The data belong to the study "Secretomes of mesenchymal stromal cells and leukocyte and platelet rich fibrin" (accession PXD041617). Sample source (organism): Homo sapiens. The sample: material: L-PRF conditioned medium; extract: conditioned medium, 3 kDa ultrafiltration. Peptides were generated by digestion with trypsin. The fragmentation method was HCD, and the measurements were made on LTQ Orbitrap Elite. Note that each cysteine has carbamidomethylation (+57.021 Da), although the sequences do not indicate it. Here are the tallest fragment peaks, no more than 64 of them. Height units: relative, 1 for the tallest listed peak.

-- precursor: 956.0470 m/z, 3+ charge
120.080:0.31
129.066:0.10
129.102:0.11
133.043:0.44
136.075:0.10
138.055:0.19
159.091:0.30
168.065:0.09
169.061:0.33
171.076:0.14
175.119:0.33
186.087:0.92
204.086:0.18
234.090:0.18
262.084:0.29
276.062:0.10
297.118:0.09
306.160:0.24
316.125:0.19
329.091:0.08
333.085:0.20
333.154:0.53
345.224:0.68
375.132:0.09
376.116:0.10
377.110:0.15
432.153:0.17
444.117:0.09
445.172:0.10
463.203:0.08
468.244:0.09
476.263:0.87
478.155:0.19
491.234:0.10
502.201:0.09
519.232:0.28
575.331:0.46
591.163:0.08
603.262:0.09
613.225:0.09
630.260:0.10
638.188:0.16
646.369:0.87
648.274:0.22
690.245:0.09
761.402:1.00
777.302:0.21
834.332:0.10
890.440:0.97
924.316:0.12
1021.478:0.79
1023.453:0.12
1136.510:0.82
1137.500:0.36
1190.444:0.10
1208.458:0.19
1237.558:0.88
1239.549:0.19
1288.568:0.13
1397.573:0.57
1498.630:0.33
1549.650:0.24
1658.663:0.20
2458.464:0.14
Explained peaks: y7 = 761.402, y8 = 890.440, b2 = 186.087, y11 = 1237.558, y4 = 476.263, y6 = 646.369, y10 = 1136.510, y9 = 1021.478, y3 = 345.224, y12 = 1397.573, b3 = 333.154, y5 = 575.331, Imm-C(cam) = 133.043, y13 = 1498.630, b2-NH3 = 169.061, y1 = 175.119, Imm-F = 120.080, Imm-W = 159.091, int. CT = 262.084, b4 = 519.232, b5 = 648.274, int. GCD = 333.085, y14 = 1658.663, b3-NH3 = 316.125, b10 = 1208.458, int. CT-CO = 234.090, int. GCDV = 432.153, int. CTD = 377.110, b10-H2O = 1190.444, b7 = 834.332, int. CD = 276.062, int. WEE = 445.172, int. DME = 376.116, b5-H2O = 630.260, b4-NH3 = 502.201, int. CDV = 375.132
Proposed peptides: {"GQFWEEGCDVCTCTDMEDAVMGLR": "99%"}
Mods: only the fixed ones; Monoisotopic mass: 2865.1173 Da; Bonds covered: 18 of 23; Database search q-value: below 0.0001; Taxon: Homo sapiens; Precursor neutral mass: 2865.119 Da; Peptide ends: one end was not made by the enzyme; Order not fixed by the main ion series: G1-Q2, E6-G7, C8-V10, G22-L23